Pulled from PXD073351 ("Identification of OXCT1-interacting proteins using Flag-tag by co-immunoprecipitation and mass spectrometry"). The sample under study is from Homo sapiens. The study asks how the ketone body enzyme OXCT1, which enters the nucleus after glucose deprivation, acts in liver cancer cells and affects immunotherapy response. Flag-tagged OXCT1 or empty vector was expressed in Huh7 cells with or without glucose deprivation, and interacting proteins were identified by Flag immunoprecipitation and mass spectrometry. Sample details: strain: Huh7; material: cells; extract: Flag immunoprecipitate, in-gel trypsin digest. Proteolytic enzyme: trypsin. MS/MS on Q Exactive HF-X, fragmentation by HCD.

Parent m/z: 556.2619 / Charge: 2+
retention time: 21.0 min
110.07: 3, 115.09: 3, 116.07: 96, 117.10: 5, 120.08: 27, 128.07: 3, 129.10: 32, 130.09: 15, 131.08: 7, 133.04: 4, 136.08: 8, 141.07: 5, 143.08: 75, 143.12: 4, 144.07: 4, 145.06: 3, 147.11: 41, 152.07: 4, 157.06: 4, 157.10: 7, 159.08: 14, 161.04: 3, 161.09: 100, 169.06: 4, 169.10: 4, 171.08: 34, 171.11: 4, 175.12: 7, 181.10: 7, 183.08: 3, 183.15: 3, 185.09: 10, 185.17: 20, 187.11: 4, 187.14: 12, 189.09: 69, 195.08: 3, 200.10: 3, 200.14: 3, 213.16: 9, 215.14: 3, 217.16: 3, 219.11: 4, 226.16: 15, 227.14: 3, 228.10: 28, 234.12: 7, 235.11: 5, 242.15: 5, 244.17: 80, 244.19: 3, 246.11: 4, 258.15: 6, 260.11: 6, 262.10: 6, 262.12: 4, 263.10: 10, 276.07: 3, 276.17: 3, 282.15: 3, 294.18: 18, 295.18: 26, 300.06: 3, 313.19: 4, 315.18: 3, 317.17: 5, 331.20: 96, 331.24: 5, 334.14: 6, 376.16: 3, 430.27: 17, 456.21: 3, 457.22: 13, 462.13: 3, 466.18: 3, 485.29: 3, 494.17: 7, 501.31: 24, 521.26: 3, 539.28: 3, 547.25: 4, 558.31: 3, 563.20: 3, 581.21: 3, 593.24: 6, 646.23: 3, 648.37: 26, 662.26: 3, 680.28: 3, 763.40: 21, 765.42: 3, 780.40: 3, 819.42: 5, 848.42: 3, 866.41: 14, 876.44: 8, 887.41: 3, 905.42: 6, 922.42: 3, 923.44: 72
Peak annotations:
ion	m/z
a(2)	161.09
y(3)	331.20
y(2)	244.17
y(9)	923.44
b(2)	189.09
y(1)	147.11
b(2)-H2O	171.08
y(1)-H2O	129.10
b(3)-H2O	228.10
imm. F	120.08
y(6)	648.37
y(5)	501.31
y(7)	763.40
y(4)	430.27
y(1)-NH3	130.09
y(2)-H2O	226.16
internal-TG	159.08
y(8)	866.41
internal-DF	263.10
internal-SP	185.09
internal-SP-CO	157.10
internal-TG-CO	131.08
y(9)-H2O	905.42
internal-AVS	258.15
internal-DFA	334.14
y(5)-H2O^2	242.15
internal-DF-CO	235.11
internal-TG-H2O	141.07
internal-AV-CO	143.12
y(3)-H2O	313.19
internal-VS	187.11
parent-H2O^2	547.25
internal-VS-H2O	169.10
internal-AV	171.11
b(3)	246.11
internal-FA	219.11
internal-GC-CO	133.04
internal-GCD	276.07
y(2)-NH3	227.14
internal-GC	161.04
Putative IDs:
- STGCDFAVSPK (0.99)
Mass error: +6.9 ppm
Source protein: Succinyl-CoA:3-ketoacid coenzyme A transferase 1, mitochondrial (OXCT1, P55809)
Location: 501-511